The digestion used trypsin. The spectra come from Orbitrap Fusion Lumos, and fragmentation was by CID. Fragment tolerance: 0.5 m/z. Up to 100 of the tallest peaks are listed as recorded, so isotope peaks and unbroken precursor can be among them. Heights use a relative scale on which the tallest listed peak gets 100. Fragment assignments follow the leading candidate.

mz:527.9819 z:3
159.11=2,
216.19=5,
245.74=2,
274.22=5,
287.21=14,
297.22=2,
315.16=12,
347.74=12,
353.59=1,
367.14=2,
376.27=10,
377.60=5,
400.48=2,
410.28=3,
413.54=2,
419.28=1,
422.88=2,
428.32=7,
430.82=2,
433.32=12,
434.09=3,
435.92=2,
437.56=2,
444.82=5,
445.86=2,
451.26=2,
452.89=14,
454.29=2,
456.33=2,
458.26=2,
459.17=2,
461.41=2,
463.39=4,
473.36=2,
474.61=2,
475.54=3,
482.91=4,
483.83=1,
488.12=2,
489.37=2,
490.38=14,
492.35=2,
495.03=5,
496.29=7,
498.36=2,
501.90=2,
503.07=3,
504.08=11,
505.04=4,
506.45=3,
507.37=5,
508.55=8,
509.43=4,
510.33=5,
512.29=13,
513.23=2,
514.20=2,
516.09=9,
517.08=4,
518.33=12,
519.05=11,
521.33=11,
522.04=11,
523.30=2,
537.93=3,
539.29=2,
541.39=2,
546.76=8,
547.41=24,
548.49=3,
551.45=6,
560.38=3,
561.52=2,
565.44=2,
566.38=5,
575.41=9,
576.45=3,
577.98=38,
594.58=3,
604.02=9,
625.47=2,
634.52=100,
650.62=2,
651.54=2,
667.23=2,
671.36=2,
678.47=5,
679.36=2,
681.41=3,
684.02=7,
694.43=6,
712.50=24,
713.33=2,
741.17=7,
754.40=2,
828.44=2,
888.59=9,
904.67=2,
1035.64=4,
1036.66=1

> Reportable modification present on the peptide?
Yes, specifically a TMT 6/10/11-plex tag on K14.

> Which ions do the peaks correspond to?
376.27: y1
433.32: y2
490.38: y3
547.41: y4
274.22: y4(2+)
694.43: y5
347.74: y5(2+)
452.89: y7(2+)
521.33: y8(2+)
577.98: y9(2+)
634.52: y10(2+)
684.02: y11(2+)
712.50: y12(2+)
741.17: y13(2+)
216.19: b3
315.16: b4
428.32: b5
541.39: b6
678.47: b7
888.59: b9
1035.64: b10
518.33: b10(2+)
575.41: b12(2+)
604.02: b13(2+)
410.28: b5-H2O
287.21: a4
548.49: y4 13C
679.36: b7 13C
1036.66: b10 13C

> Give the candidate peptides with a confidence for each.
1) TGGVLLHPIFGGGK(+229.16) 0.99

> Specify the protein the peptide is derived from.
Transcription initiation factor TFIID subunit 2 (TAF2, Q6P1X5), residues 409 to 422.

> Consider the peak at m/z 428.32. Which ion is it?
m/z 428.32 is b5: the first 5 residues (TGGVL), charge 1+.

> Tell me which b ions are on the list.
b3, b4, b5, b6, b7, b9, b10, b12 and b13.

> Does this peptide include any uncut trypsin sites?
There are none.